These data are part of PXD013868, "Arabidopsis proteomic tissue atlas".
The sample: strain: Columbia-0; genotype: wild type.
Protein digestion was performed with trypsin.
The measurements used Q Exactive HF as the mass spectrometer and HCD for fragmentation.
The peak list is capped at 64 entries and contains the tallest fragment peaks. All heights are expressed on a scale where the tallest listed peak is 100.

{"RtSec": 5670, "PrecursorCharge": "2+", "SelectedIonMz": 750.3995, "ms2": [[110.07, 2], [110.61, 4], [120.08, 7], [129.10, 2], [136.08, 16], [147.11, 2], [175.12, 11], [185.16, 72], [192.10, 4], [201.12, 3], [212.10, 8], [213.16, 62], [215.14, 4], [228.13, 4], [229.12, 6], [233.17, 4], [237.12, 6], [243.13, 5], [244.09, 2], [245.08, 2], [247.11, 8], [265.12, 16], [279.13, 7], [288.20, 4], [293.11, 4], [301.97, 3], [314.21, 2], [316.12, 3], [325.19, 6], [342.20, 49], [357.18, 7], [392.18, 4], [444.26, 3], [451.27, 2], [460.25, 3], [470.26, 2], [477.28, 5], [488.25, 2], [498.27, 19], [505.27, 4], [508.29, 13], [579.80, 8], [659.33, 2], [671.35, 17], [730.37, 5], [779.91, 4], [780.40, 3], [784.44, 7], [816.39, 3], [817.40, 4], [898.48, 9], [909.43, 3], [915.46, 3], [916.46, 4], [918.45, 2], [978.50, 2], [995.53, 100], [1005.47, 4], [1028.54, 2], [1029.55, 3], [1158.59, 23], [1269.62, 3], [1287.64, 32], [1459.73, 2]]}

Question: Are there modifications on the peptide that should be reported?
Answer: No, there is none to report.

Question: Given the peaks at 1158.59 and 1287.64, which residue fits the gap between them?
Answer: Difference 129.05, in line with glutamate (E) (residue mass 129.04).

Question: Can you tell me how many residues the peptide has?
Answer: A total of 12 residues.

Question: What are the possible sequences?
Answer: LVEYPNLYGYLR
Estimated probability: 99%

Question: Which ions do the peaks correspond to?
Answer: 175.12 is y1 | 288.20 is y2 | 451.27 is y3 | 508.29 is y4 | 671.35 is y5 | 784.44 is y6 | 898.48 is y7 | 995.53 is y8 | 498.27 is y8(2+) | 1158.59 is y9 | 579.80 is y9(2+) | 1287.64 is y10 | 213.16 is b2 | 342.20 is b3 | 505.27 is b4 | 978.50 is y8-NH3 | 1269.62 is y10-H2O | 185.16 is a2 | 314.21 is a3 | 477.28 is a4 | 201.12 is internal VE-CO | 212.10 is internal PN | 228.13 is internal NL | 229.12 is internal VE | 265.12 is internal EY-CO | 293.11 is internal EY | 325.19 is internal PNL | 392.18 is internal VEY | 488.25 is internal YPNL | 136.08 is immonium Y

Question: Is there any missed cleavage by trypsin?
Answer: No missed sites.

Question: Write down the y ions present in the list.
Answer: y1, y2, y3, y4, y5, y6, y7, y8, y9 and y10.